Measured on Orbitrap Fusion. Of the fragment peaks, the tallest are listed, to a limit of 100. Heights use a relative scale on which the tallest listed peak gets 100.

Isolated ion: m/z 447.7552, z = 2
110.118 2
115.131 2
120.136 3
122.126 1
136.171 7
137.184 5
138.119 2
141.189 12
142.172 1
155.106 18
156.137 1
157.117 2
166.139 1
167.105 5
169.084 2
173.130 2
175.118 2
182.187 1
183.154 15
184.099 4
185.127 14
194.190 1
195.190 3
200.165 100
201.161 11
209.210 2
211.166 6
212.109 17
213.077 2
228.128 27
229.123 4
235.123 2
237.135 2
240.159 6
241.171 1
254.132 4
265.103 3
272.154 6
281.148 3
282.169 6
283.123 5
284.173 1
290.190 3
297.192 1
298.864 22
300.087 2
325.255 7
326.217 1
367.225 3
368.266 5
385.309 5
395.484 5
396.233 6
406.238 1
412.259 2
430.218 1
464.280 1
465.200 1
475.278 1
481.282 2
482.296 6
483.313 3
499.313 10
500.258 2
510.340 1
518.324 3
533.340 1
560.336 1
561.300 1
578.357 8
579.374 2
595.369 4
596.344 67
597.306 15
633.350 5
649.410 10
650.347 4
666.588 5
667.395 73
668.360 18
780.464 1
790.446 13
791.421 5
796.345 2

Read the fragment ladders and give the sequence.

The 2+ precursor ion, m/z 447.7552, has neutral mass 893.496 Da.

y series | from C-terminus | start H2O + H+ (19.018):
y1 185.127: +166.109 = R(+10.01)
y2 272.154: +87.027 = S
y ion 596.344: +324.190 = a stretch of undetermined residues
y ion 667.395: +71.051 = A
y ion 780.464: +113.069 = L/I
Gap between the last y ion and the whole peptide (MH+): 114.04 = N

The b ladder begins at 1.007 (a proton) and is read from the N-terminus:
b2 228.128: +227.121 = possibly A + R, or L/I + N, or Q + V
b4 396.233: +168.105 = possibly A + P

From b 396.233, y 596.344 and the neutral mass: 97.07 = P
From b 396.233, y 272.154 and the neutral mass: 227.12 = possibly A + R, or L/I + N, or Q + V

Partial sequence: NLAP[gap 227.12]SR[+10.0083]. Read L as L or I.

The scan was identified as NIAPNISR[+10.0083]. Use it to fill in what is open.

227.12 = NI (calculated 227.127)
Its calculated mass is 893.496 Da, and the precursor gives 893.496.

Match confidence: 99%
Peak labels: {"185.127": "y1", "272.154": "y2", "596.344": "y5", "667.395": "y6", "780.464": "y7", "228.128": "b2", "396.233": "b4", "367.225": "y3-H2O", "481.282": "y4-H2O", "650.347": "y6-NH3"}